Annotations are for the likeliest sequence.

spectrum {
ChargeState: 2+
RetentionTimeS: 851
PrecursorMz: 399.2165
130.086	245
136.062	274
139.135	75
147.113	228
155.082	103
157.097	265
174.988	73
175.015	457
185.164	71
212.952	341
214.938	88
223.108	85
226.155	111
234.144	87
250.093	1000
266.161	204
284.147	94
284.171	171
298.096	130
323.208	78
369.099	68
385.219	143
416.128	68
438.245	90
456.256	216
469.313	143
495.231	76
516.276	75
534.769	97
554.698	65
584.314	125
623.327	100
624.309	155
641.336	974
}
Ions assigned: 147.11 -> y1 +K, 284.17 -> y2 +H, 385.22 -> y3 +T, 456.26 -> y4 +A, 584.31 -> y5 +Q, 641.34 -> y6 +G, 157.10 -> b2 +GV, 130.09 -> y1-NH3, 266.16 -> y2-H2O, 438.25 -> y4-H2O, 284.15 -> y5-NH3++, 623.33 -> y6-H2O, 624.31 -> y6-NH3
Possible sequences:
  GVGQATHK (confident, 99%)
PTMs: none | Elemental formula: C33H56N12O11 | Precursor error: -0.9 ppm | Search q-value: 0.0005 | Stretches of unproven order: G1-V2

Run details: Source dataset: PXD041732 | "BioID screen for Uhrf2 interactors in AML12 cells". Sample source (organism): Mus musculus. The study asks which proteins interact with the ubiquitin ligase Uhrf2 in hepatocytes, since Uhrf2 regulates liver regeneration. AML12 cells with doxycycline-inducible Uhrf2-BioID were biotin-labelled, some also treated with the proteasome inhibitor MG-132, and biotinylated proteins were pulled down with streptavidin for mass spectrometry. Sample details: strain: AML12; material: hepatocyte cell line cells; genotype: doxycycline-inducible Uhrf2-BioID; treatment: doxycycline + MG-132; dose: doxycycline 10 ug/ml, MG-132 5 uM; medium: DMEM, 10% FBS, 1% penicillin/streptomycin, 50 uM biotin; extract: streptavidin pull-down of biotinylated proteins. The digestion used trypsin. MS/MS acquired on Q Exactive HF.